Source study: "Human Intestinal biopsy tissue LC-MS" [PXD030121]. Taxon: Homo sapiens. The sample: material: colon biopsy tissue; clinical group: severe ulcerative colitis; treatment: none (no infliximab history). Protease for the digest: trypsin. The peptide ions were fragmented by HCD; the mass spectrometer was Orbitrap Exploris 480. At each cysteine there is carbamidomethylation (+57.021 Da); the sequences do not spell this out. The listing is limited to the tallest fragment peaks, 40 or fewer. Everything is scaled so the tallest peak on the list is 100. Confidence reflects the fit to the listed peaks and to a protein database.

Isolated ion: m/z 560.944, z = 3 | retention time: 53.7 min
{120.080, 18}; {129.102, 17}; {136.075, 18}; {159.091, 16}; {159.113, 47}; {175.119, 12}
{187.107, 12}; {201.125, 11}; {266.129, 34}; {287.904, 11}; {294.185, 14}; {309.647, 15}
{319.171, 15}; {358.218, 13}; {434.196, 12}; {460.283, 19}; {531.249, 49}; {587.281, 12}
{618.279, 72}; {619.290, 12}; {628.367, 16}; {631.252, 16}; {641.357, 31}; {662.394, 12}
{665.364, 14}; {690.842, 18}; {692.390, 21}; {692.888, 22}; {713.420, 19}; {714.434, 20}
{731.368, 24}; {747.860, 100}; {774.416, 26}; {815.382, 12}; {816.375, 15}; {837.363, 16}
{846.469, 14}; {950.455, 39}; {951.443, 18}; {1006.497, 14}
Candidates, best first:
1) SVNGQIESLISPDGSR with a sodium ion in place of a proton (+21.982 Da) (unlocalised), 0.90
Taxon: Homo sapiens; Neutral mass: 1679.810 Da
Peak labels: 159.113 -> a2; 175.119 -> y1; 187.107 -> b2; 201.125 -> internal SL; 266.129 -> y5++; 309.647 -> y6++; 319.171 -> y3; 434.196 -> y4; 531.249 -> y5; 618.279 -> y6; 690.842 -> y13++; 731.368 -> y7; 747.860 -> y14++; 837.363 -> b8; 950.455 -> b9